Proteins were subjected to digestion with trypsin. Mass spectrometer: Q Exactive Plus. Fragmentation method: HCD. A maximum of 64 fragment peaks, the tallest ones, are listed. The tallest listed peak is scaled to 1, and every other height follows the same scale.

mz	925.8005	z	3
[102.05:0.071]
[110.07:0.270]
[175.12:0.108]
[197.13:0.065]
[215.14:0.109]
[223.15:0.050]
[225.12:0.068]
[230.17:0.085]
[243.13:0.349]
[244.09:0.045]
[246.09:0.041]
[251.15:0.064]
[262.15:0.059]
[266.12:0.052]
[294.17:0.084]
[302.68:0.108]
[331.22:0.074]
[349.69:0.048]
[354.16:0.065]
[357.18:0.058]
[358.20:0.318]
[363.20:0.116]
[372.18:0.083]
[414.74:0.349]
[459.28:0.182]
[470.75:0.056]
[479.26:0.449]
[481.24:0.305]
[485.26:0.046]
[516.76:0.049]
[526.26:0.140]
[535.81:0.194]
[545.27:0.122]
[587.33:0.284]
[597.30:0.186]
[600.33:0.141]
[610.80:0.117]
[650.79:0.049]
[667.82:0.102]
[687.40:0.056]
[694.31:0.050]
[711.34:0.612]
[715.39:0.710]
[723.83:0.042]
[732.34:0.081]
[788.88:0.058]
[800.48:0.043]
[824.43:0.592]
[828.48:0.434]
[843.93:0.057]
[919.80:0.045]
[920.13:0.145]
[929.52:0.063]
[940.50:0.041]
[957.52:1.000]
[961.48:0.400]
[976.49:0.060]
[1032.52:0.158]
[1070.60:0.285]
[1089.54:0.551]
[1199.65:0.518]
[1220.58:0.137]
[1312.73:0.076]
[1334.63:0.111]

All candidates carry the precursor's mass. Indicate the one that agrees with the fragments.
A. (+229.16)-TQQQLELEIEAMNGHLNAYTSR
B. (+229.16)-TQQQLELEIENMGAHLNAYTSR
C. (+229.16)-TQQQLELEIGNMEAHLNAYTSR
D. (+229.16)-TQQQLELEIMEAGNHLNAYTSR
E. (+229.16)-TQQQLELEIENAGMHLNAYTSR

Choose B, (+229.16)-TQQQLELEIENMGAHLNAYTSR. Count of matched b and y ions: 23 for A, 29 for B, 23 for C, 21 for D and 25 for E.

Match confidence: confident, 99%
Peak assignments: 102.05 imm. E, 110.07 imm. H, 175.12 y1, 215.14 LE-CO internal, 223.15 HL-CO internal, 225.12 LE-H2O internal, 230.17 cleaved tag, 243.13 LE internal, 244.09 EN internal, 246.09 NM internal, 251.15 HL internal, 262.15 y2, 266.12 GAH internal, 331.22 b1, 354.16 ELE-H2O internal, 357.18 IEN internal, 363.20 y3, 372.18 ELE internal, 459.28 b2, 481.24 y8^2, 485.26 LELE internal, 516.76 y9^2, 526.26 y4, 545.27 y10^2, 587.33 b3, 597.30 y5, 610.80 y11^2, 667.82 y12^2, 687.40 a4, 694.31 y6-NH3, 711.34 y6, 715.39 b4, 723.83 y13-NH3^2, 732.34 y13^2, 788.88 y14^2, 800.48 a5, 824.43 y7, 828.48 b5, 919.80 precursor-H2O^3, 920.13 precursor-NH3^3, 929.52 a6, 940.50 b6-NH3, 957.52 b6, 961.48 y8, 976.49 b15^2, 1032.52 y9, 1070.60 b7, 1089.54 y10, 1199.65 b8, 1220.58 y11, 1312.73 b9, 1334.63 y12